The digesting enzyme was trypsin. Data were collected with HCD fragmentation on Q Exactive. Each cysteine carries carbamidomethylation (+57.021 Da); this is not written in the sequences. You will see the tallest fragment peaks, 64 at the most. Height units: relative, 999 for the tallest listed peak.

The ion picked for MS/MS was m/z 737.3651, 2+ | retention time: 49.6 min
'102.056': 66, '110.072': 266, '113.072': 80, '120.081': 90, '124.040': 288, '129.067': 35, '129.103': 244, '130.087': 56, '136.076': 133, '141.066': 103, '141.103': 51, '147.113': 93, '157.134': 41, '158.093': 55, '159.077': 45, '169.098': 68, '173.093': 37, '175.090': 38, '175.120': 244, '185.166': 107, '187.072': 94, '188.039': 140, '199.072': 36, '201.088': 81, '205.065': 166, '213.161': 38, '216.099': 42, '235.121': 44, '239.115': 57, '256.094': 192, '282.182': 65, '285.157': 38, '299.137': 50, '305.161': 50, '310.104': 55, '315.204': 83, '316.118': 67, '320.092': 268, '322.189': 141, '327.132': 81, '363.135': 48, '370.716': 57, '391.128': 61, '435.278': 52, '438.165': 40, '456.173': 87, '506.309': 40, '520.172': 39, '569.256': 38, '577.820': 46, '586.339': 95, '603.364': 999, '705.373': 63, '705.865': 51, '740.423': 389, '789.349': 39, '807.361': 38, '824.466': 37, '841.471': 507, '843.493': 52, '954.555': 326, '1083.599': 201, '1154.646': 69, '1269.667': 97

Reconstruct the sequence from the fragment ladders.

Precursor at m/z 737.3651 and 2+, hence neutral mass 1472.716 Da.

y ladder, starting at 19.018 for water plus a proton, read from the C-terminus:
y1 175.120: +156.102 = R
y2 322.189: +147.069 = F
y3 435.278: +113.089 = L/I
y4 506.309: +71.031 = A
y5 603.364: +97.055 = P
y6 740.423: +137.059 = H
y7 841.471: +101.048 = T
y8 954.555: +113.084 = L/I
y9 1083.599: +129.044 = E
y10 1154.646: +71.047 = A
y11 1269.667: +115.021 = D
The whole peptide (MH+) lies 204.06 above the last y ion, matching a gap that may be G + M(+15.99) (this step gives no order)

b ladder (N-terminus first), start = proton (1.007):
b2 205.065: +204.058 = a gap that may be G + M(+15.99) (this step gives no order)
b3 320.092: +115.027 = D
b4 391.128: +71.036 = A
b5 520.172: +129.044 = E

Combined: [204.058]DAELTHPALFR. These steps give only the mass of each gap. L = Leu or Ile.

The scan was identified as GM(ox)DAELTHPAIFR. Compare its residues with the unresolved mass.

204.058 Da is GM(ox), whose residues add up to 204.057.
Peptide mass: 1472.708 Da (calculated).

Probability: 99%
Fragment matches: 102.056 imm E, 110.072 imm H, 120.081 imm F, 141.066 b2-CH4SO, 141.103 internal PA-CO, 158.093 y1-NH3, 159.077 internal DA-CO, 169.098 internal PA, 173.093 internal AE-CO, 175.120 y1, 187.072 internal DA, 201.088 internal AE, 205.065 b2, 235.121 internal HP, 239.115 internal TH, 256.094 b3-CH4SO, 282.182 internal PAI, 305.161 y2-NH3, 316.118 internal DAE, 320.092 b3, 322.189 y2, 327.132 b4-CH4SO, 363.135 a4, 370.716 y6++, 391.128 b4, 435.278 y3, 456.173 b5-CH4SO, 506.309 y4, 520.172 b5, 569.256 b6-CH4SO, 577.820 y10++, 586.339 y5-NH3, 603.364 y5, 740.423 y6, 807.361 b8-CH4SO, 841.471 y7, 954.555 y8, 1083.599 y9, 1154.646 y10, 1269.667 y11